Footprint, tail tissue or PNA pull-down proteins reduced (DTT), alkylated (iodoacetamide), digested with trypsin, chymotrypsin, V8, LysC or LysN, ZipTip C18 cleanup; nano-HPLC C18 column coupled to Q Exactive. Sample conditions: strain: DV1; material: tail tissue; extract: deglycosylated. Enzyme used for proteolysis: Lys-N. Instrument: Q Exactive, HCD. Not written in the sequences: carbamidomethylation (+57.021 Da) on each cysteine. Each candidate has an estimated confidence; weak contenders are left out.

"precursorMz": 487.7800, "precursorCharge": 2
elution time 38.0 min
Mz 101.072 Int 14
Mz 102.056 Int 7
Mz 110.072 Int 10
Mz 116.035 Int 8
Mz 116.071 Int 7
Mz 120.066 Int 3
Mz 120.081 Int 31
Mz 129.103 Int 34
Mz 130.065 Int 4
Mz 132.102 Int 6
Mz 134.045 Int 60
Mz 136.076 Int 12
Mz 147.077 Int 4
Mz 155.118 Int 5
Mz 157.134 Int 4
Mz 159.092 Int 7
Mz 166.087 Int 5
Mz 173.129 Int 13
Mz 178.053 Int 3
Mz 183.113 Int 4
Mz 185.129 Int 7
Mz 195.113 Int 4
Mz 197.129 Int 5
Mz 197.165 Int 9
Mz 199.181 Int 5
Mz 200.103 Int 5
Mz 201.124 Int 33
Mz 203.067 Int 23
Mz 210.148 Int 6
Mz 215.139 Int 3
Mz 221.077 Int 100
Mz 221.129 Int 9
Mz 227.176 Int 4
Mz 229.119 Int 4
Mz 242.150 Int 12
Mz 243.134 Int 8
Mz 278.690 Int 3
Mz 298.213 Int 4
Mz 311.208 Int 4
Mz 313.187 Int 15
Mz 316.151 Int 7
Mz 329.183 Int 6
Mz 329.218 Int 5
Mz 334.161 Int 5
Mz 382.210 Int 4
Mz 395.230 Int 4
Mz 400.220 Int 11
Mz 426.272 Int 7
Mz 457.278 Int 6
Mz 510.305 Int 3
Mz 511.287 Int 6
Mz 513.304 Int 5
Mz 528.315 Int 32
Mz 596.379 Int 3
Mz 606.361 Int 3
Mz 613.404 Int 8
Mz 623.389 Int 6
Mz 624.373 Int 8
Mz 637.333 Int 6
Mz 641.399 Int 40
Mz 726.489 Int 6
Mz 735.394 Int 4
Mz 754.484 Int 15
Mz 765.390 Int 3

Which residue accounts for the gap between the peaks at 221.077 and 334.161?
With a residue mass of 113.084, leucine or isoleucine (L/I) matches the gap of 113.084.

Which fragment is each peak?
134.045 y1 +D; 221.077 y2 +S; 334.161 y3 +L; 329.218 b3 +KSL; 457.278 b4 +Q; 528.315 b5 +A; 641.399 b6 +L; 754.484 b7 +L; 116.035 y1-H2O; 203.067 y2-H2O; 316.151 y3-H2O; 311.208 b3-H2O; 510.305 b5-H2O; 511.287 b5-NH3; 623.389 b6-H2O; 624.373 b6-NH3; 613.404 a6; 726.489 a7; 157.134 internal AL-CO; 173.129 internal SL-CO; 183.113 internal SL-H2O; 185.129 internal AL; 199.181 internal LL-CO; 200.103 internal QA; 201.124 internal SL; 227.176 internal LL; 242.150 internal LQ; 298.213 internal ALL; 313.187 internal LQA; 329.183 internal SLQ; 400.220 internal SLQA; 426.272 internal LQAL; 101.072 imm(Q)

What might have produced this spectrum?
KSLQALLSD
Match confidence: 99%

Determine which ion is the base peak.
Peak m/z 221.077 -> y2: the last 2 residues (SD), charge 1+.

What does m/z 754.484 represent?
m/z 754.484 is labelled b7, which refers to the first 7 residues (KSLQALL), charge 1+.